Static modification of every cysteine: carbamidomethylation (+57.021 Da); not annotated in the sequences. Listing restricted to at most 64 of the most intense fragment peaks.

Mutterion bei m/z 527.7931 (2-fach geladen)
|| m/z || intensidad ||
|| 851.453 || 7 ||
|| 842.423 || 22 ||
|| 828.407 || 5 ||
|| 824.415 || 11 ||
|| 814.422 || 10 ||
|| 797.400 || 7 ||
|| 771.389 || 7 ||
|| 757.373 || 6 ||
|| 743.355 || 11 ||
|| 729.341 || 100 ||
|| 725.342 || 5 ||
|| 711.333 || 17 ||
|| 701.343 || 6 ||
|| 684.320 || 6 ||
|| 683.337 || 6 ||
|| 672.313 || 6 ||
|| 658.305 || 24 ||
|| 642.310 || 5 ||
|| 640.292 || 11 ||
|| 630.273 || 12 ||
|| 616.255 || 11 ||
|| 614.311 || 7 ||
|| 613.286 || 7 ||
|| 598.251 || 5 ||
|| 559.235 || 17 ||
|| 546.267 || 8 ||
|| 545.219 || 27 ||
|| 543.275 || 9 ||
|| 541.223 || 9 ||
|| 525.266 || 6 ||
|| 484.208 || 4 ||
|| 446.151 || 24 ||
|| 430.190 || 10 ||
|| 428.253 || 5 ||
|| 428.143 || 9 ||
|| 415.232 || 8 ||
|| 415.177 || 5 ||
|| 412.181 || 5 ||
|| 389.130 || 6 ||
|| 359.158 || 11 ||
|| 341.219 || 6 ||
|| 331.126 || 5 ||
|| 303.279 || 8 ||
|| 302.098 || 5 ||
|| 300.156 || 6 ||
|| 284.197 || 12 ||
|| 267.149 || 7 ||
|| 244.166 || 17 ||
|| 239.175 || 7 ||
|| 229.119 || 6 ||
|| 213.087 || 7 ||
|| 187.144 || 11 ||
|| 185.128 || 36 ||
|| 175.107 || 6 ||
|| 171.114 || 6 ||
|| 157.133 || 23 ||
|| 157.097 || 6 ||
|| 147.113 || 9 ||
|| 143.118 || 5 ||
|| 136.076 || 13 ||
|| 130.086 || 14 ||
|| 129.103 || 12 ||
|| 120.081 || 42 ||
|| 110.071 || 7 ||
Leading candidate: LLGLVHDCK
How sure: high
Modifications: only the fixed ones; Chemical formula: C46H79N13O13S; Calculated mass: 1053.5641 Da; Error: +7.1 ppm; Bond coverage: 5 of 8; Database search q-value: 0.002; Source protein: Neurogenin-2 (NEUROG2, Q9H2A3); Protein positions: 79-87; Taxon: Homo sapiens; Measured neutral mass: 1053.572 Da; Order not shown by the fragments: H6-C8
Labelled peaks: 147.113 = y1, 559.235 = y4, 658.305 = y5, 771.389 = y6, 828.407 = y7, 284.197 = b3, 129.103 = y1-H2O, 130.086 = y1-NH3, 541.223 = y4-H2O, 640.292 = y5-H2O, 110.071 = immonium H

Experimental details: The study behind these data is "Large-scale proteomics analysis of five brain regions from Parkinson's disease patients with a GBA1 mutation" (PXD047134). The specimen is from Homo sapiens. Digest: trypsin. Spectra were recorded on Q Exactive HF using HCD fragmentation.